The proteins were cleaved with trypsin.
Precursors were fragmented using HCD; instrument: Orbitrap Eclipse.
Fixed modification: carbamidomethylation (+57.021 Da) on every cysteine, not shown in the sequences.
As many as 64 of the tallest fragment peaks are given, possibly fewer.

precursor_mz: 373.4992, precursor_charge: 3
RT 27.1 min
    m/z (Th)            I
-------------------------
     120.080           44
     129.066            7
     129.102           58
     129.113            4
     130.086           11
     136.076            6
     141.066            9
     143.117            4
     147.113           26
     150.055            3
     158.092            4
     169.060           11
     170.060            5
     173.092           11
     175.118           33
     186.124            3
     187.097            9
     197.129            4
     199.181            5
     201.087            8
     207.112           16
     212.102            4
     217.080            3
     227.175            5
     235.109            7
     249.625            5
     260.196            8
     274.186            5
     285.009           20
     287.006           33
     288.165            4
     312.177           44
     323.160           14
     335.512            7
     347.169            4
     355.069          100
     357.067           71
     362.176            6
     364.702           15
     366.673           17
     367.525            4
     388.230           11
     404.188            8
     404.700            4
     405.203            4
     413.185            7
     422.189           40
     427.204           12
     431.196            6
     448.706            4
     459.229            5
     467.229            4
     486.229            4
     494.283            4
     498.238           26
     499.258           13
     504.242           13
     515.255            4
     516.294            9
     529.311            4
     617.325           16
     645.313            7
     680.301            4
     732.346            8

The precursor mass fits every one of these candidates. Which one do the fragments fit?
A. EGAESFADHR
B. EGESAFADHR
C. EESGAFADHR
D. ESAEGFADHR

Candidate A. b and y ions matched: 10 for A, 7 for B, 7 for C and 8 for D.

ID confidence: 99%
Annotation: 120.080 F immonium | 129.113 R immonium | 158.092 y1-NH3 | 169.060 b2-H2O | 175.118 y1 | 249.625 y4 2+ | 312.177 y2 | 323.160 y5 2+ | 366.673 y6 2+ | 422.189 y7-H2O 2+ | 427.204 y3 | 431.196 y7 2+ | 486.229 y9-H2O 2+ | 498.238 y4 | 645.313 y5 | 732.346 y6